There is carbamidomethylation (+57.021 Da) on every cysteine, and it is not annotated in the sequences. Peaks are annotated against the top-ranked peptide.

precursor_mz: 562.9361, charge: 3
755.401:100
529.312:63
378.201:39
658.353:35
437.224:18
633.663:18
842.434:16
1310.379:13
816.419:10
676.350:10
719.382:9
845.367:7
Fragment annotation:
529.312  y(5)
658.353  y(6) +E
755.401  y(7) +P
378.201  y(7)++
842.434  y(8) +S
845.367  b(9)
437.224  b(5)-H3PO4
676.350  b(8)-H3PO4
Ranking: {"GRGPS[Phospho]PAAASPEGSPLR": "fairly high"}
Mods: phosphorylation on S5 | Precursor error: -1.3 ppm | Measured neutral mass: 1685.786 Da

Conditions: The origin of the sample is Homo sapiens. Sample conditions: strain: MV4-11; material: acute myeloid leukaemia cell line cells; health: acute myeloid leukaemia; treatment: cytarabine; dose: 2 µM; time: 2 h; extract: phosphopeptide enrichment (TiO2). The proteins were cleaved with trypsin. The instrument used was Q Exactive.